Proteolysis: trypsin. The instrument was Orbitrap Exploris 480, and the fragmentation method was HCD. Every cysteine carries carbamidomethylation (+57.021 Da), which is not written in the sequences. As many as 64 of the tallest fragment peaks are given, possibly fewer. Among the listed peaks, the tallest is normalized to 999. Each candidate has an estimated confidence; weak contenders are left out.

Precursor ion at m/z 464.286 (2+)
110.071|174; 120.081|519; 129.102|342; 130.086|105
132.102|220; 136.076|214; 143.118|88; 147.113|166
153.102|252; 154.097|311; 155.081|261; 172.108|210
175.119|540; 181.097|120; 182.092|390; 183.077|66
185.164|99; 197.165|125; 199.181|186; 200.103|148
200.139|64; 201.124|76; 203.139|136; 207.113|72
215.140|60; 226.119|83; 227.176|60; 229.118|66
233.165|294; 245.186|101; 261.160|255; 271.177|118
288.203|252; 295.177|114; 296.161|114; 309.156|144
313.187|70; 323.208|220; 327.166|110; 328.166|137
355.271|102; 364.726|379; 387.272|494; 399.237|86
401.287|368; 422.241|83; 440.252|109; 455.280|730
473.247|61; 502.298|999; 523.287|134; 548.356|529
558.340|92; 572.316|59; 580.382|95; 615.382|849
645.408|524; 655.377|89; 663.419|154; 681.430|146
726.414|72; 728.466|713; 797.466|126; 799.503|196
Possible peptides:
- QALLDVLR (secure, 99%)
Molecular formula: C41H74N12O12
Monoisotopic mass: 926.5549 Da
Backbone bonds with an ion: 7 of 7
Residues whose order the peaks leave open: none
Fragment matches: a2 at 172.11, y1 at 175.12, b2-H2O at 182.09, b2-NH3 at 183.08, int(LL-CO) at 199.18, b2 at 200.10, int(LD-CO) at 201.12, int(LL) at 227.18, int(LD) at 229.12, y2-NH3 at 271.18, y2 at 288.20, b3-H2O at 295.18, b3-NH3 at 296.16, b3 at 313.19, y3 at 387.27, precursor-H2O++ at 455.28, y4 at 502.30, b5-H2O at 523.29, y5 at 615.38, y6 at 728.47, y7 at 799.50